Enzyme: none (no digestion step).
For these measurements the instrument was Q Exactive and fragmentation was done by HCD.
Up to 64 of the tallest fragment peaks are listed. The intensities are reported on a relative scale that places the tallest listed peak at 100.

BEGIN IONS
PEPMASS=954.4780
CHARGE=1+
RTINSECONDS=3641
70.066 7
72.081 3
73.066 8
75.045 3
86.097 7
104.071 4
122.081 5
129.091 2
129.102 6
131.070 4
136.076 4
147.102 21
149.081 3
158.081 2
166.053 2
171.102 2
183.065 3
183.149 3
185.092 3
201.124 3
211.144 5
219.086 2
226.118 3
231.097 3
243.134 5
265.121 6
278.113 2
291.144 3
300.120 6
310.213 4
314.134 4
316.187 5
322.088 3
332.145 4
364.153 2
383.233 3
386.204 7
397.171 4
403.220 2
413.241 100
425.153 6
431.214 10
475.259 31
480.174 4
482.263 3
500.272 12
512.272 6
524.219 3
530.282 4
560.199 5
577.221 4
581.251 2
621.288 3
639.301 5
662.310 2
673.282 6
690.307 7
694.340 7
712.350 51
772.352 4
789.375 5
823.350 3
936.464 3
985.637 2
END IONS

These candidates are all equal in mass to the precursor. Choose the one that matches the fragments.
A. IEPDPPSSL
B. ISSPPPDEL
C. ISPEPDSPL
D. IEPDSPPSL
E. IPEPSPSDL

D, namely IEPDSPPSL. The counts of b and y ions that match are 4 for A, 3 for B, 4 for C, 6 for D and 2 for E.

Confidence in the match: 0.99
Fragment ions: 316.187 y3 | 413.241 y4 | 500.272 y5 | 712.350 y7 | 243.134 b2 | 639.301 b6 | 201.124 y2-18 | 482.263 y5-18 | 694.340 y7-18 | 621.288 b6-18 | 936.464 precursor-18 | 185.092 int. SP | 300.120 int. PDS | 397.171 int. PDSP | 70.066 Imm-P | 86.097 Imm-L/I